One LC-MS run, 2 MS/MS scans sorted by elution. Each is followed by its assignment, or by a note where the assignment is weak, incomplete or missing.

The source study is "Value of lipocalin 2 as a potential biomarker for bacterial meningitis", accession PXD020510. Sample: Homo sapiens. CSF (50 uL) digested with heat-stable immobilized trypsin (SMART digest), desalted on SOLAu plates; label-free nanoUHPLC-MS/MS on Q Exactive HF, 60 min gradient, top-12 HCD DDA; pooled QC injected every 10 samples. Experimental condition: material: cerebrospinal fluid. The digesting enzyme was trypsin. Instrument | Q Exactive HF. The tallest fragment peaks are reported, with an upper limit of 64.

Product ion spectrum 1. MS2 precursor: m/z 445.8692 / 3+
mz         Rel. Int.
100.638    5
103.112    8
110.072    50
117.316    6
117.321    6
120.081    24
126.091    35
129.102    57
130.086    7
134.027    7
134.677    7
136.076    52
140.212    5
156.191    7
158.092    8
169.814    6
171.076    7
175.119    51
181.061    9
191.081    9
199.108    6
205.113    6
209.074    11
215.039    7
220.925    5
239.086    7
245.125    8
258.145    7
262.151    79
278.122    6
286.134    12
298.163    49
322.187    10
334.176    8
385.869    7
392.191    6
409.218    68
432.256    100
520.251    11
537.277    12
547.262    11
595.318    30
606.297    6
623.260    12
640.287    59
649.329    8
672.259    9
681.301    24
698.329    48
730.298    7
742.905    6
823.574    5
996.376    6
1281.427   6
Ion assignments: 175.119: y1 +R, 262.151: y2 +S, 409.218: y3 +F, 205.113: y3++, 681.301: b5, 158.092: y1-NH3, 245.125: y2-NH3, 392.191: y3-NH3, 120.081: b2-H2O++, 136.076: imm. Y
Peptide: KQNYM(+15.99)MNFSR via the M+1 peak (0.35); alternatively KQNYM(+15.99)MN(+0.98)FSR (0.25)

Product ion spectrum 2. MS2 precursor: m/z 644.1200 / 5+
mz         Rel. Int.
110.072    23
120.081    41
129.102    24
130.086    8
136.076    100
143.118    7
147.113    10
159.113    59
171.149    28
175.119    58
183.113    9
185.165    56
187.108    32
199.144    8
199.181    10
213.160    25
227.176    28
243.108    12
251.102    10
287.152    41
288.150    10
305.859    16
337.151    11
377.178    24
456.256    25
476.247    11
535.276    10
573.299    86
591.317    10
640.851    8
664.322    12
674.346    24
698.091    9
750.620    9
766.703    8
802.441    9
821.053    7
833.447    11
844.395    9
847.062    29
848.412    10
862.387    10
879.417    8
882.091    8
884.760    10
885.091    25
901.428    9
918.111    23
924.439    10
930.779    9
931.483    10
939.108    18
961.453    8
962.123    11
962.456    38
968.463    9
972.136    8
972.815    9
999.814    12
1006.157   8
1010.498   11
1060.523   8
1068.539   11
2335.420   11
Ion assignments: 175.119: y1 +R, 377.178: y3 +SD, 476.247: y4 +V, 573.299: y5 +P, 287.152: y5++, 674.346: y6 +T, 802.441: y7 +K, 931.483: y8 +E, 1068.539: y9 +H, 591.317: y10++ +L, 640.851: y11++ +V, 288.150: b2 +RM, 968.463: b17++, 110.072: imm. H, 136.076: imm. Y
Peptide: RMPCAEDYLSVVLNQLCVLHEKTPVSDR via the M+1 peak (0.35); alternatively RMPCAEDYLSVVLN[+0.9840]QLCVLHEKTPVSDR (0.30); alternatively RMPCAEDYLSVVLNQ[+0.9840]LCVLHEKTPVSDR (0.15)